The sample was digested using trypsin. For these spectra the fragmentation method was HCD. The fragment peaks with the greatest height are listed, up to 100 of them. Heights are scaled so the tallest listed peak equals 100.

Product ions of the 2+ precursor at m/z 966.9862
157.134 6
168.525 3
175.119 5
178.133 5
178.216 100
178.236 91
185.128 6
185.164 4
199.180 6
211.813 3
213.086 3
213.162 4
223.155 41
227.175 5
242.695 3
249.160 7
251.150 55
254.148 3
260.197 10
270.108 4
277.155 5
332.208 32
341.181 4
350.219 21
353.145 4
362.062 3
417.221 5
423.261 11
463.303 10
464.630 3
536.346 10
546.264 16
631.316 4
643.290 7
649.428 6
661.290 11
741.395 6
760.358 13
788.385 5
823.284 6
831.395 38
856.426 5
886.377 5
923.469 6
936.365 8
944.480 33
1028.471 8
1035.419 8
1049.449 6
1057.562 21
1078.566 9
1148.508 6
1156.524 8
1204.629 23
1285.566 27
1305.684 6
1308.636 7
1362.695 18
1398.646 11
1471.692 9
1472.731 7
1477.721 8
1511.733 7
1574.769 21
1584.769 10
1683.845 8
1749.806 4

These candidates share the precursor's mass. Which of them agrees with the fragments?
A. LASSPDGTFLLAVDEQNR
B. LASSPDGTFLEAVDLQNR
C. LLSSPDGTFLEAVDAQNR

A.

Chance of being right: 0.99
Assigned peaks: y1 = 175.12; y3 = 417.22; y4 = 546.26; y5 = 661.29; y6 = 760.36; y7 = 831.40; y8 = 944.48; y9 = 1057.56; y10 = 1204.63; y11 = 1305.68; y12 = 1362.70; y13 = 1477.72; y14 = 1574.77; b2 = 185.13; b3-H2O = 254.15; b4-H2O = 341.18; a2 = 157.13; int PDG = 270.11
Likely co-fragmented peptide: HLVIYDDGDQEILYLK/2 at m/z 967.50, with b2 = 251.15; y2 = 260.20; b3 = 350.22; y3 = 423.26; b4 = 463.30; y4 = 536.35; y5 = 649.43; b6 = 741.40; b9 = 1028.47; b10 = 1156.52; b11 = 1285.57; y11 = 1308.64; b12 = 1398.65; y12 = 1471.69; b13 = 1511.73; y13 = 1584.77; y14 = 1683.85